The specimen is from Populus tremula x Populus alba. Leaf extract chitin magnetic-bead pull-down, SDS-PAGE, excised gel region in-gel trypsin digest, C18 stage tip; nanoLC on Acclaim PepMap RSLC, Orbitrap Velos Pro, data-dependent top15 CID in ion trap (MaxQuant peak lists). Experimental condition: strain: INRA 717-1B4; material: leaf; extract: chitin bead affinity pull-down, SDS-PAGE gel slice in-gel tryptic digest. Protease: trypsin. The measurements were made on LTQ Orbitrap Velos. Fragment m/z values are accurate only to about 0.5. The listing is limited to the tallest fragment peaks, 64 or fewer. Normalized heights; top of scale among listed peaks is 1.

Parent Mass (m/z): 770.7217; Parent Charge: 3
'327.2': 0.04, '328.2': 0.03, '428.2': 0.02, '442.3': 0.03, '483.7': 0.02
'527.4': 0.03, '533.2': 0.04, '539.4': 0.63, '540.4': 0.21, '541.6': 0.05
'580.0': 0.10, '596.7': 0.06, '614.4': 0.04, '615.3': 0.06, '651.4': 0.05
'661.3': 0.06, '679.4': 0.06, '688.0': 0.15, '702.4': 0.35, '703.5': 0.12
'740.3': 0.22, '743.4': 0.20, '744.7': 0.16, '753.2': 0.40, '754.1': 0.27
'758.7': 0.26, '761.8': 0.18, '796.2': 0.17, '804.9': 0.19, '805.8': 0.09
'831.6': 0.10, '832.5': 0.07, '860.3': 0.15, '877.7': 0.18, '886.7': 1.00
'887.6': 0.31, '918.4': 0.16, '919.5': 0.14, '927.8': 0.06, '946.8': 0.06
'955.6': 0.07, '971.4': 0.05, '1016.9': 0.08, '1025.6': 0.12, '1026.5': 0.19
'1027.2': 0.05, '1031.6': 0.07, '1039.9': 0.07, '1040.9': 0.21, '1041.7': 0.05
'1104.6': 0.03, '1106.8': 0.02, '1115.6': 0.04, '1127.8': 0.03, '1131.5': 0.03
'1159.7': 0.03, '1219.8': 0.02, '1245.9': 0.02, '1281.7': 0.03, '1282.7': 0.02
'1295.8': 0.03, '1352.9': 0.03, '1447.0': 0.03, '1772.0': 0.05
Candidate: M(+15.99)IPTKPM(+15.99)VVESFSEYPPLGR, probability 0.99
Formula: C104H164N24O31S2; Theoretical neutral mass: 2309.1436 Da; Matched intensity: 52%; Neutral mass: 2309.143 Da; Order taken from the database: M1-I2, P3-V9, S13-E14, P17-L18, G19-R20
Marked peaks: y4 442.3, y5 539.4, y6 702.4, y8 918.4, y11 1281.7, y18²⁺ 1025.6, b10²⁺ 580.0, b11 1245.9, b15 1772.0, b15²⁺ 886.7, b18²⁺ 1039.9, y3-H2O 327.2, b11-H2O²⁺ 614.4, b12-H2O²⁺ 688.0, b14-H2O²⁺ 796.2, b15-H2O²⁺ 877.7, b13²⁺ or y13²⁺ 740.3, b14²⁺ or y14-H2O²⁺ 804.9, y7 or b7 831.6, y18-H2O²⁺ or y18-NH3²⁺ 1016.9, y5 iso1 540.4, y6 iso1 703.5, y11 iso1 1282.7